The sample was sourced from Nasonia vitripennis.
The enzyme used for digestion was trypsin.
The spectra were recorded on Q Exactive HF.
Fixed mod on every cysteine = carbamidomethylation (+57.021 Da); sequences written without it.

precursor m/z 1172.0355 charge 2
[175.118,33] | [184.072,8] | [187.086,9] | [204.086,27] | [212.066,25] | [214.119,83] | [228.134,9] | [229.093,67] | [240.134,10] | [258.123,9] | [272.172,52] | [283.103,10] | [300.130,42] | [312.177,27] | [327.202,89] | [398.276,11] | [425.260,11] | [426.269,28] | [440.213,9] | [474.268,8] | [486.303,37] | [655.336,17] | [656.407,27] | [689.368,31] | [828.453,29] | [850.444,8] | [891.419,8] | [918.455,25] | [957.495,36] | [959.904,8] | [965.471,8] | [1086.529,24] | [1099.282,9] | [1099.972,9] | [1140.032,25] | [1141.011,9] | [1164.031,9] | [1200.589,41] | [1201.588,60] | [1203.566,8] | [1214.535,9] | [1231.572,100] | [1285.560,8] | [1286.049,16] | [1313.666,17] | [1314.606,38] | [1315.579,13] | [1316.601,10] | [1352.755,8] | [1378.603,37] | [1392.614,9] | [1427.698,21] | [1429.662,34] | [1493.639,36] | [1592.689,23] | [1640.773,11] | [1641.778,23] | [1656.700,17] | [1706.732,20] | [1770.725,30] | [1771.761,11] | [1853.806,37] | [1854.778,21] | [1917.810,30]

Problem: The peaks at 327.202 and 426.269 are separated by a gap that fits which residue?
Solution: The match is valine (V): gap 99.067, residue mass 99.068.

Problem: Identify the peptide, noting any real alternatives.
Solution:
  VNIVFNYDM(+15.99)PENSDTYLHR 99%

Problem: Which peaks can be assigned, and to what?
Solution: y1 175.118, y2 312.177, y3 425.260, y5 689.368, y7 891.419, y10 1231.572, y11 1378.603, y12 1493.639, y13 1656.700, y14 1770.725, y15 1917.810, b2 214.119, b3 327.202, b4 426.269, b7 850.444, b8 965.471, y10-NH3 1214.535, y11-CH4SO 1314.606, y13-CH4SO 1592.689, y14-CH4SO 1706.732, y15-CH4SO 1853.806, a4 398.276, p-CH4SO++ 1140.032, int. NIVF 474.268

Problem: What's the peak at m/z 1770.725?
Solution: m/z 1770.725 represents y14, namely the last 14 residues (NYDMPENSDTYLHR), charge 1+.

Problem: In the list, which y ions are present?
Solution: y1, y2, y3, y5, y7, y10, y11, y12, y13, y14 and y15.

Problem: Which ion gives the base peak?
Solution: m/z 1231.572, ion y10, the last 10 residues (PENSDTYLHR), charge 1+.